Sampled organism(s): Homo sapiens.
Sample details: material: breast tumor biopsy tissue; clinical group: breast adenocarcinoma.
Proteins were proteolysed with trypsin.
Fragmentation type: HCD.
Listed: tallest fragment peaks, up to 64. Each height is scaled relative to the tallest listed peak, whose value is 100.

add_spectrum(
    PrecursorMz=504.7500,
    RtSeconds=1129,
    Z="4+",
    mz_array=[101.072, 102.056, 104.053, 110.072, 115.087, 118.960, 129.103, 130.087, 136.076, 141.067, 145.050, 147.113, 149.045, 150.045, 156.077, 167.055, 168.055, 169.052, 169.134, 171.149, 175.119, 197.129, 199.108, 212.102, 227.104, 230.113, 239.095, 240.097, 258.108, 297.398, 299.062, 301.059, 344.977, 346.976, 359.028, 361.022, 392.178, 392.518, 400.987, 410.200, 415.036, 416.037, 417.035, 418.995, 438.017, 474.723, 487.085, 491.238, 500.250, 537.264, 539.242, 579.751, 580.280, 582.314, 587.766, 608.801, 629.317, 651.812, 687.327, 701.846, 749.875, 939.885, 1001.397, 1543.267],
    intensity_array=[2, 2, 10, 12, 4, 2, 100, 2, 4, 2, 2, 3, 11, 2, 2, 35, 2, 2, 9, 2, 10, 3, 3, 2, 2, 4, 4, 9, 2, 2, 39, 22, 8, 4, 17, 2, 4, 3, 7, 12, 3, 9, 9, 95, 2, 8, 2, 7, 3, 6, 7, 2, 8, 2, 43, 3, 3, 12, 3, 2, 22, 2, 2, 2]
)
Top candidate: MKQEPVKPEEGRDMANR at M+1 (90%)
PTMs: none | Molecular formula: C82H139N27O28S2 | Measured neutral mass: 2014.971 Da (M+1 peak) | Order not fixed by the main ion series: M1-E4, P5-V6, G11-D13, M14-N16
Identified fragments: y1 = 175.119 | y4 = 491.238 | y7²⁺ = 410.200 | y8²⁺ = 474.723 | y9²⁺ = 539.242 | y10²⁺ = 587.766 | y10³⁺ = 392.178 | y11²⁺ = 651.812 | y13²⁺ = 749.875 | y13³⁺ = 500.250 | imm(Q) = 101.072 | imm(E) = 102.056 | imm(M) = 104.053